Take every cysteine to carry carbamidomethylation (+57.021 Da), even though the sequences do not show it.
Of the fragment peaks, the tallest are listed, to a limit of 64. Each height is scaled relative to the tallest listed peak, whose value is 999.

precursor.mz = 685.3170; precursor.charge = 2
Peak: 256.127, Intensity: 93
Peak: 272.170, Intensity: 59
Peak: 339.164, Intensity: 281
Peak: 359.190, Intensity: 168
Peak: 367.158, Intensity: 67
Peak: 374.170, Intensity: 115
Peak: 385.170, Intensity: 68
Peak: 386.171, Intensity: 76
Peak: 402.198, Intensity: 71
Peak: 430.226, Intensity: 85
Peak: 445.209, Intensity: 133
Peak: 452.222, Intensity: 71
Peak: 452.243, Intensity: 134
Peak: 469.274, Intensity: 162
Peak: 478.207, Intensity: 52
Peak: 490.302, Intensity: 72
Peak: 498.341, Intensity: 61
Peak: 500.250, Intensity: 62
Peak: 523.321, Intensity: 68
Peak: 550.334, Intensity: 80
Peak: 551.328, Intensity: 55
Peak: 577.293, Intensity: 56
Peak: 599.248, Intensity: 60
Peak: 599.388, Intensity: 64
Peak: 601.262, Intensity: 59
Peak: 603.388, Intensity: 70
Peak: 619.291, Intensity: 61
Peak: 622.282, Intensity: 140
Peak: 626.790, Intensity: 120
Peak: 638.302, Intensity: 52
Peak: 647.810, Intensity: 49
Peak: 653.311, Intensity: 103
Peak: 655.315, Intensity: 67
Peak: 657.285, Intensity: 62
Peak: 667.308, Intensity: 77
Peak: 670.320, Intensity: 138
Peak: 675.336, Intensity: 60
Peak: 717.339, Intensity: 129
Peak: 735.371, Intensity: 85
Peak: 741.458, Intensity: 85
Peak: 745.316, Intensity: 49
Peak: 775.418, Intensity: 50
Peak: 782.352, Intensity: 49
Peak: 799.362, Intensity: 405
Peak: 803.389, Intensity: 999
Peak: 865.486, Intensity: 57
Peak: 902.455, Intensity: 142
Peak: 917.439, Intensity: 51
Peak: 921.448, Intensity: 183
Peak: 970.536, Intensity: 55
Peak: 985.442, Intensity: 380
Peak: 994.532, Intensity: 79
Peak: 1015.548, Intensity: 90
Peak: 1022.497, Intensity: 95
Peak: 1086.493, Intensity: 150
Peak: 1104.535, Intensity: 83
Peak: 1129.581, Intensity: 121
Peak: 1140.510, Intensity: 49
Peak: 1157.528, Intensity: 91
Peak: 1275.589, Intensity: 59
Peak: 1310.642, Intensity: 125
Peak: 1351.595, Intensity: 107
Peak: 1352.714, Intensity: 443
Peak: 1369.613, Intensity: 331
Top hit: DPATWLSM[Oxidation]MSSK - leaning; else DPATWLSMM[Oxidation]SSK - doubtful
Localization is not certain.
Fragment annotation under the best match: y7 799.362 | y8 985.442 | prec 1369.613 | y8-64 921.448 | y9 1086.493 | y6-64 622.282 | prec-64^2 653.311 | y9-64 1022.497 | a3 256.127 | y10 1157.528 | y7-64 735.371 | b4 385.170 | b4-18 367.158 | y5 599.248 | y10-17 1140.510

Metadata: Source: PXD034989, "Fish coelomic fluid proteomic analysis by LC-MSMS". Peptides were generated by digestion with trypsin. Data acquired on timsTOF Pro.